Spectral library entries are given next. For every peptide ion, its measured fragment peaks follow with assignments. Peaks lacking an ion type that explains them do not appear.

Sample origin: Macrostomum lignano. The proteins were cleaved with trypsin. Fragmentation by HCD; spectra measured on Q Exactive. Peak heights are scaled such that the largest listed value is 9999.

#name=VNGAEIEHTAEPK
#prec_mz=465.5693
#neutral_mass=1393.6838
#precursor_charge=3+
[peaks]
productMz:102.055, y:2507, id:imm. E; productMz:110.072, y:2744, id:imm. H; productMz:129.102, y:4965, id:y1-H2O; productMz:130.086, y:1371, id:y1-NH3; productMz:147.113, y:2776, id:y1; productMz:186.124, y:735, id:a2; productMz:197.092, y:1671, id:b2-NH3; productMz:214.119, y:1410, id:b2;
productMz:226.155, y:1918, id:y2-H2O; productMz:240.098, y:470, id:int. GAE-H2O; productMz:243.109, y:1445, id:int. NGA; productMz:244.166, y:9999, id:y2; productMz:258.109, y:1651, id:int. GAE; productMz:341.680, y:484, id:y6²⁺; productMz:355.198, y:1121, id:y3-H2O; productMz:372.152, y:856, id:int. NGAE;
productMz:397.196, y:410, id:y7-H2O²⁺; productMz:439.194, y:1716, id:int. EHTA; productMz:444.246, y:825, id:y4; productMz:462.743, y:708, id:y8²⁺; productMz:518.260, y:754, id:y9-H2O²⁺; productMz:527.265, y:394, id:y9²⁺; productMz:545.294, y:1395, id:y5; productMz:591.293, y:834, id:y11²⁺;
productMz:639.802, y:763, id:y12-NH3²⁺; productMz:682.355, y:1909, id:y6; productMz:793.387, y:476, id:y7-H2O; productMz:811.395, y:2217, id:y7; productMz:924.481, y:1021, id:y8; productMz:1053.526, y:778, id:y9
Conf.: very strong

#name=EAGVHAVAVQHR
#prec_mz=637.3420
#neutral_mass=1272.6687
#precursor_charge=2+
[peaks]
productMz:101.072, y:823, id:imm. Q; productMz:102.056, y:560, id:a1; productMz:110.072, y:9999, id:imm. H; productMz:112.088, y:527, id:imm. R-NH3; productMz:129.066, y:322, id:int. AG; productMz:129.102, y:7070, id:int. GV-CO; productMz:157.097, y:767, id:int. GV; productMz:157.109, y:380, id:y1-H2O;
productMz:158.093, y:365, id:y1-NH3; productMz:173.092, y:663, id:a2; productMz:175.119, y:5336, id:y1; productMz:181.109, y:994, id:int. HA-CO; productMz:183.077, y:1424, id:b2-H2O; productMz:201.088, y:742, id:b2; productMz:209.103, y:3213, id:int. HA; productMz:237.135, y:652, id:int. VH;
productMz:240.098, y:762, id:b3-H2O; productMz:242.150, y:350, id:int. AVA; productMz:258.109, y:2944, id:b3; productMz:294.156, y:582, id:int. GVH; productMz:295.152, y:423, id:y2-NH3; productMz:308.171, y:930, id:int. VHA; productMz:329.181, y:975, id:a4; productMz:339.167, y:449, id:b4-H2O;
productMz:357.178, y:484, id:b4; productMz:365.193, y:853, id:int. VQH; productMz:440.236, y:1144, id:y3; productMz:450.748, y:375, id:y8-NH3²⁺; productMz:459.257, y:6484, id:y8²⁺; productMz:466.241, y:1139, id:a5; productMz:476.225, y:2302, id:b5-H2O; productMz:494.236, y:1850, id:b5;
productMz:508.791, y:337, id:y9²⁺; productMz:537.277, y:595, id:a6; productMz:537.306, y:412, id:y10²⁺; productMz:539.305, y:1217, id:y4; productMz:547.263, y:1092, id:b6-H2O; productMz:565.273, y:1402, id:b6; productMz:572.820, y:716, id:y11²⁺; productMz:593.315, y:530, id:y5-NH3;
productMz:610.342, y:4882, id:y5; productMz:628.339, y:3020, id:p-H2O²⁺; productMz:646.330, y:715, id:b7-H2O; productMz:664.344, y:692, id:b7; productMz:709.411, y:6376, id:y6; productMz:717.370, y:375, id:b8-H2O; productMz:735.377, y:363, id:b8; productMz:763.424, y:481, id:y7-NH3;
productMz:780.448, y:8876, id:y7; productMz:900.475, y:389, id:y8-NH3; productMz:917.507, y:5136, id:y8; productMz:1073.596, y:319, id:y10
Conf.: very strong

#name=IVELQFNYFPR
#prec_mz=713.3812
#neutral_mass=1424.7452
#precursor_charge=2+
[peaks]
productMz:101.071, y:927, id:imm. Q; productMz:102.056, y:666, id:imm. E; productMz:120.081, y:8983, id:imm. F; productMz:136.076, y:2915, id:imm. Y; productMz:158.093, y:339, id:y1-NH3; productMz:175.119, y:1304, id:y1; productMz:185.165, y:9999, id:a2; productMz:201.124, y:1016, id:int. VE-CO;
productMz:213.160, y:5839, id:b2; productMz:215.140, y:1345, id:int. EL-CO; productMz:217.134, y:386, id:int. FP-CO; productMz:225.124, y:976, id:int. EL-H2O; productMz:229.119, y:1451, id:int. VE; productMz:242.150, y:1042, id:int. LQ; productMz:243.134, y:877, id:int. EL; productMz:245.128, y:465, id:int. FP;
productMz:255.145, y:1437, id:y2-NH3; productMz:262.119, y:659, id:int. FN; productMz:272.172, y:1152, id:y2; productMz:314.207, y:295, id:a3; productMz:342.203, y:2920, id:b3; productMz:353.183, y:972, id:int. ELQ-H2O; productMz:371.191, y:443, id:int. ELQ; productMz:419.241, y:1297, id:y3;
productMz:425.181, y:411, id:int. FNY; productMz:582.303, y:1012, id:y4; productMz:679.317, y:395, id:y5-NH3; productMz:696.347, y:1456, id:y5; productMz:843.415, y:3508, id:y6; productMz:954.443, y:809, id:y7-NH3; productMz:971.474, y:2389, id:y7; productMz:1084.557, y:1737, id:y8;
productMz:1195.582, y:419, id:y9-H2O; productMz:1213.600, y:2834, id:y9; productMz:1312.662, y:464, id:y10
Conf.: very strong

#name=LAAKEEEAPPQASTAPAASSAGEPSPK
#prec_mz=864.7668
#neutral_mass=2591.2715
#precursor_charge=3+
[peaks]
productMz:102.056, y:292, id:imm. E; productMz:129.102, y:2254, id:y1-H2O; productMz:141.102, y:1032, id:int. AP-CO; productMz:157.134, y:423, id:a2; productMz:169.097, y:1404, id:int. AP; productMz:185.129, y:767, id:b2; productMz:195.113, y:373, id:int. PP; productMz:200.139, y:527, id:int. AK;
productMz:226.119, y:1063, id:int. PQ; productMz:226.155, y:357, id:y2-H2O; productMz:240.134, y:995, id:int. APA; productMz:244.166, y:1570, id:y2; productMz:297.156, y:696, id:int. PQA; productMz:323.171, y:2496, id:int. PPQ; productMz:327.167, y:324, id:int. PAAS; productMz:341.183, y:343, id:int. TAPA;
productMz:394.209, y:2162, id:int. APPQ; productMz:410.240, y:897, id:y4-H2O; productMz:428.251, y:3161, id:y4; productMz:459.171, y:311, id:int. EEEA; productMz:470.243, y:930, id:b9²⁺; productMz:481.241, y:864, id:int. PPQAS; productMz:513.305, y:306, id:b5; productMz:540.772, y:297, id:y12-H2O²⁺;
productMz:549.775, y:2671, id:y12²⁺; productMz:582.800, y:965, id:b11²⁺; productMz:585.299, y:315, id:y13²⁺; productMz:609.307, y:293, id:b12-H2O²⁺; productMz:614.315, y:1105, id:y6; productMz:618.317, y:1197, id:b12²⁺; productMz:642.348, y:383, id:b6; productMz:685.350, y:795, id:y7;
productMz:703.354, y:324, id:b14-H2O²⁺; productMz:771.390, y:837, id:b7; productMz:772.387, y:1208, id:y8; productMz:824.415, y:677, id:b8-H2O; productMz:842.426, y:5678, id:b8; productMz:859.417, y:1659, id:y9; productMz:875.934, y:1542, id:y19²⁺; productMz:930.455, y:1629, id:y10;
productMz:939.481, y:849, id:b9; productMz:1001.490, y:968, id:y11; productMz:1080.534, y:402, id:y12-H2O; productMz:1098.543, y:9999, id:y12; productMz:1164.586, y:334, id:b11; productMz:1169.579, y:1307, id:y13; productMz:1235.625, y:314, id:b12; productMz:1270.628, y:616, id:y14;
productMz:1357.662, y:550, id:y15; productMz:1494.745, y:377, id:b15
Conf.: very strong

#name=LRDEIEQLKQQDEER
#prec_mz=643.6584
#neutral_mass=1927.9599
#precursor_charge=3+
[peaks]
productMz:101.072, y:5135, id:imm. Q; productMz:102.056, y:3340, id:imm. E; productMz:112.087, y:1065, id:imm. R-NH3; productMz:158.093, y:1259, id:y1-NH3; productMz:175.119, y:7937, id:y1; productMz:253.166, y:1686, id:b2-NH3; productMz:304.162, y:6079, id:y2; productMz:393.674, y:1269, id:y6-H2O²⁺;
productMz:433.204, y:4454, id:y3; productMz:466.725, y:2576, id:y7²⁺; productMz:514.263, y:2935, id:b4; productMz:548.231, y:2864, id:y4; productMz:578.292, y:1118, id:y9-H2O²⁺; productMz:618.345, y:1090, id:b10-H2O²⁺; productMz:618.837, y:1111, id:b10-NH3²⁺; productMz:627.346, y:5427, id:b5;
productMz:637.987, y:4649, id:p-NH3³⁺; productMz:658.278, y:1005, id:y5-H2O; productMz:676.290, y:5458, id:y5; productMz:728.398, y:1079, id:a6; productMz:756.389, y:6666, id:b6; productMz:786.336, y:1996, id:y6-H2O; productMz:787.323, y:3251, id:y6-NH3; productMz:804.348, y:9999, id:y6;
productMz:856.453, y:1020, id:a7; productMz:884.448, y:7465, id:b7; productMz:932.443, y:5253, id:y7; productMz:969.539, y:4326, id:a8; productMz:997.534, y:4305, id:b8; productMz:1045.529, y:1130, id:y8; productMz:1125.627, y:1856, id:b9
Conf.: strong

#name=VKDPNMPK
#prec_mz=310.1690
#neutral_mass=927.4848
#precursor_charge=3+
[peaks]
productMz:101.108, y:595, id:imm. K; productMz:104.053, y:2925, id:imm. M; productMz:129.102, y:9999, id:y1-H2O; productMz:130.086, y:2649, id:y1-NH3; productMz:147.113, y:4255, id:y1; productMz:172.104, y:284, id:b3²⁺; productMz:226.155, y:1795, id:y2-H2O; productMz:227.139, y:305, id:y2-NH3;
productMz:228.171, y:1075, id:b2; productMz:244.166, y:7260, id:y2; productMz:325.187, y:479, id:b3-H2O; productMz:327.131, y:949, id:int. DPN; productMz:343.144, y:856, id:int. PNM; productMz:343.197, y:2712, id:b3; productMz:375.206, y:1276, id:y3; productMz:406.703, y:541, id:y7-NH3²⁺;
productMz:415.217, y:545, id:y7²⁺; productMz:455.226, y:730, id:int. KDPN; productMz:472.223, y:313, id:y4-NH3; productMz:489.249, y:304, id:y4; productMz:537.268, y:271, id:b5-NH3; productMz:554.294, y:417, id:b5; productMz:569.280, y:536, id:y5-NH3; productMz:586.304, y:2126, id:y5;
productMz:701.328, y:468, id:y6
Conf.: very strong